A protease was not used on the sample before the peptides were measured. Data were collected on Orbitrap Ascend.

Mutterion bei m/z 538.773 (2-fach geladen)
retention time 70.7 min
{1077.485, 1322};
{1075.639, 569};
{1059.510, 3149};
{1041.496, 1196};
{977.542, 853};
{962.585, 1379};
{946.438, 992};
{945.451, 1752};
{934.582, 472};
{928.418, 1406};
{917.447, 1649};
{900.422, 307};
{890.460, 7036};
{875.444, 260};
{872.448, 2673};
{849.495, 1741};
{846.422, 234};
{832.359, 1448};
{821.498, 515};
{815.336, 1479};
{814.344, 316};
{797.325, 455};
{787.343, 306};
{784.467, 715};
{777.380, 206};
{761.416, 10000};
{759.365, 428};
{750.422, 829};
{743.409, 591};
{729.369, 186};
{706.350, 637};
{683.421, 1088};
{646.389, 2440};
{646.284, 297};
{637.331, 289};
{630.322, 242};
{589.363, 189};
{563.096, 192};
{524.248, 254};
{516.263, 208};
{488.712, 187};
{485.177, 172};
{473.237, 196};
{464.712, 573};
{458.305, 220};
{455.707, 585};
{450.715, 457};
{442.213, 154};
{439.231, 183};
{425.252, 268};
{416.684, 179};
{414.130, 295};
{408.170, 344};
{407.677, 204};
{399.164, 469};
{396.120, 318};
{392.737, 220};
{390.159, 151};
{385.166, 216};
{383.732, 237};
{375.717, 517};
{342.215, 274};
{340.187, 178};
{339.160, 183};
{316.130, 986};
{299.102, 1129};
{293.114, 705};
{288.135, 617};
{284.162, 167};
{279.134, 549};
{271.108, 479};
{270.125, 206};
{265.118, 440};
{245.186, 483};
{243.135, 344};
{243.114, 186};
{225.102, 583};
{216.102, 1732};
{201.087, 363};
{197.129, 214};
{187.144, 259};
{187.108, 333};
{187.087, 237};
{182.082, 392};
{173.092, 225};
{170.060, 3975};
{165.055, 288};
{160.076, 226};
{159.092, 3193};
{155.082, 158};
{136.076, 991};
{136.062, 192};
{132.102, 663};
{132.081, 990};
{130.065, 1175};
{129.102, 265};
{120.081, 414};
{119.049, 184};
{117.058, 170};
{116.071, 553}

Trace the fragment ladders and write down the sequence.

Charge 2+ and m/z 538.773 put the neutral mass of the precursor at 1075.531 Da.

In the y series, reading runs from the C-terminus and begins at water plus a proton (19.018):
y1 132.102: +113.084 = L/I
y2 245.186: +113.084 = L/I
y(n) 589.363: +344.177 = a gap of unknown composition
y(n) 646.389: +57.026 = G
y(n) 761.416: +115.027 = D
y(n) 890.460: +129.044 = E
Difference between MH+ and the last y ion: 186.08 = W

b series, N-terminal residue first, counted from a proton (1.007):
b2 316.130: +315.123 = a mass that would fit E + W
b(n) 832.359: +516.229 = a gap of unknown composition
b(n) 945.451: +113.092 = L/I
From the end of the b ladder to the whole peptide (MH+, less water): 113.08 = L/I

Reading, N- to C-terminus: WEDG[gap 344.177]LL (unresolved stretches are given as masses). Mass does not tell L from I, so L stands for either.

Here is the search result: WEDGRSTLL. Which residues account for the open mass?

344.177 = RST (calculated 344.181)
Calculated mass 1075.530 Da; observed 1075.531 Da.

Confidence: 0.99
Peak identities: y7 = 761.416, y8 = 890.460, W immonium = 159.092, y8-H2O = 872.448, y6 = 646.389, b8 = 945.451, a8 = 917.447, b7-NH3 = 815.336, b7 = 832.359, b8-NH3 = 928.418, b2 = 316.130, y1 = 132.102, a2 = 288.135, y7-H2O = 743.409, b8-NH3^2 = 464.712, y2 = 245.186, b7-NH3^2 = 408.170, b7-H2O = 814.344, b7-H2O^2 = 407.677, y5 = 589.363, b7^2 = 416.684